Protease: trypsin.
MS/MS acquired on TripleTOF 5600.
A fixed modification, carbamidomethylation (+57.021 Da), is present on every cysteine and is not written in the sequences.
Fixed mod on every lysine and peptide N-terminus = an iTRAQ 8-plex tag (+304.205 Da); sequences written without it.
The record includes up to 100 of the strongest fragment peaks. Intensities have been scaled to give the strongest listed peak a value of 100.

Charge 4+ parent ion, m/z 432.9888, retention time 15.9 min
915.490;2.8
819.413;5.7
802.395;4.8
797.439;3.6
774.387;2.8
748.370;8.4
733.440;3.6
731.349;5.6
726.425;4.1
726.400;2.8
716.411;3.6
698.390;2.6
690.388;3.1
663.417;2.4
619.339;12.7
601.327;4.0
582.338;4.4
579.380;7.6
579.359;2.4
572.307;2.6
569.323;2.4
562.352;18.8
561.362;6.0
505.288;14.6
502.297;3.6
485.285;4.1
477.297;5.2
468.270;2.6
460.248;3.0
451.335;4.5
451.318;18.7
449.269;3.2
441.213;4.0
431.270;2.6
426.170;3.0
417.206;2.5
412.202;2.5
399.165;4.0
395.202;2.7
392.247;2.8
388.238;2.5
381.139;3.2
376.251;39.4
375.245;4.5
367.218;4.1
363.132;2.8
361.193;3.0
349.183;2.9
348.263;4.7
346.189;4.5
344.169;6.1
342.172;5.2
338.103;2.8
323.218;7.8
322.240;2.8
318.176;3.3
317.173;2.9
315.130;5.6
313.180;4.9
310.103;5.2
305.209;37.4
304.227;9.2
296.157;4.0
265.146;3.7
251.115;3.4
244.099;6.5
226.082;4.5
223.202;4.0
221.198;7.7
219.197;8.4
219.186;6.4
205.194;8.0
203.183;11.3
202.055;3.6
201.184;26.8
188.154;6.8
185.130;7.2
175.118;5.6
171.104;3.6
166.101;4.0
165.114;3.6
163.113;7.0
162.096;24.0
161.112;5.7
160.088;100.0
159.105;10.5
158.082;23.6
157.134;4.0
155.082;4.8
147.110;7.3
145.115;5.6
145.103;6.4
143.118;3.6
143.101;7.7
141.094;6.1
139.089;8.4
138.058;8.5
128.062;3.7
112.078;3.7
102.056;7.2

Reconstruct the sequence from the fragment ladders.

Neutral precursor mass: 1727.926 Da, from m/z 432.9888 at charge 4+.

From a start of water plus a proton (19.018), the y ions read from the C-terminal end:
y1 451.318: +432.300 = K(+304.21)
y2 579.380: +128.062 = Q
y3 726.400: +147.020 = M(+15.99)
y4 797.439: +71.039 = A
Delta (MH+ - last y): 931.49 = an open gap

We read the b series from the N-terminus, starting from a proton (1.007):
b1 376.251: +375.244 = A with the terminal +304.21
b2 505.288: +129.037 = E
b3 619.339: +114.051 = N
b4 748.370: +129.031 = E
b5 819.413: +71.043 = A

b 819.413 plus y 797.439 differs from the neutral mass plus two protons by 113.09 = L/I

Match: AENEALAM[Oxidation]QK, calculated mass 1727.934 Da. Caveat: nothing in these steps tells L from I.

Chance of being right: 99%
Ion assignments:
b1	376.25
tag ion	305.21
y2-17	562.35
y1	451.32
b2	505.29
b3	619.34
b4	748.37
y2	579.38
imm(E)	102.06
y2-18	561.36
b5	819.41
internal NEA	315.13
b4-17	731.35
a2	477.30
b5-17	802.40
b3-18	601.33
y4	797.44
y3	726.40
b6-17	915.49